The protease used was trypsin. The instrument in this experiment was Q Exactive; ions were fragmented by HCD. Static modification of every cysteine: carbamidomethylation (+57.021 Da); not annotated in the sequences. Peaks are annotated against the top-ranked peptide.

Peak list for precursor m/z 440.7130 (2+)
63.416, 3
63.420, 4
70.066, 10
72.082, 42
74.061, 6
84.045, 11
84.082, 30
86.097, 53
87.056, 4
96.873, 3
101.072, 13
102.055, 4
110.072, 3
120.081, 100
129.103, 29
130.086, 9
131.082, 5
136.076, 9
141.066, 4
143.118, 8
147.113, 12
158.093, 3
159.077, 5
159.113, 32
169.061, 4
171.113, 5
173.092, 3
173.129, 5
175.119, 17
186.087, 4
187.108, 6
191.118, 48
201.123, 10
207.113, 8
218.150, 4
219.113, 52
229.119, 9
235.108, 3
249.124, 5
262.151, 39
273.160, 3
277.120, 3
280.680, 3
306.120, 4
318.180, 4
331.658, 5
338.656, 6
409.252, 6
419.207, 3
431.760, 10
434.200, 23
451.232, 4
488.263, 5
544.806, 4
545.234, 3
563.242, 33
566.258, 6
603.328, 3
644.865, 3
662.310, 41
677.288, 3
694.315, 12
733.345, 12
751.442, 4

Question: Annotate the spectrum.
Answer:
- y1, 175.119
- y3, 451.232
- y4, 566.258
- y5, 694.315
- b2, 187.108
- y1-NH3, 158.093
- y3-NH3, 434.200
- y5-NH3, 677.288
- y5-H2O++, 338.656
- a2, 159.113
- immonium V, 72.082
- immonium E-H2O, 84.045
- immonium Q, 101.072
- immonium E, 102.055
- immonium F, 120.081

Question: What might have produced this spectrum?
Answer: SVQDFER
Match probability: 95%
Close rivals: -

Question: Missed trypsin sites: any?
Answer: No.

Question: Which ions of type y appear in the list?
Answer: y1, y3, y4 and y5.